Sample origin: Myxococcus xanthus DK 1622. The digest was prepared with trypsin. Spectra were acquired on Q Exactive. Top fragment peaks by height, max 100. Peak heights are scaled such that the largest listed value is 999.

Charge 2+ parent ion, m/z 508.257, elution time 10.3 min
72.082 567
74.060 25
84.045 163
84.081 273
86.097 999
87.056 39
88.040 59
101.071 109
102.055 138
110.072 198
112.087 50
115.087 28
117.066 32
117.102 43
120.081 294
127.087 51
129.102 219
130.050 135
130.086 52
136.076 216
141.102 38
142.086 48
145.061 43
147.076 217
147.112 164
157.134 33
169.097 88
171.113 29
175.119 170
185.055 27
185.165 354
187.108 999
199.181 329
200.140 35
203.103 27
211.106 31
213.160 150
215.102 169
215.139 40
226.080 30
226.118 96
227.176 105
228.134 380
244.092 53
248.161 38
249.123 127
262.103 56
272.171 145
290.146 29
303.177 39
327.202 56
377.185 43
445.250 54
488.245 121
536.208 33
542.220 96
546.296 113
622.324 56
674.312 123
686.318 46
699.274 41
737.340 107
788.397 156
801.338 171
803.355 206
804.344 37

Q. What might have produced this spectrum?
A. VLEADSEPR
Posterior probability: 0.98

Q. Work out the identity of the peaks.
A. 72.08: immonium V; 84.05: immonium E-18; 86.10: immonium L/I; 88.04: immonium D; 102.06: immonium E; 112.09: immonium R-17; 175.12: y1; 185.17: a2; 213.16: b2; 272.17: y2; 488.25: y4; 674.31: y6; 803.36: y7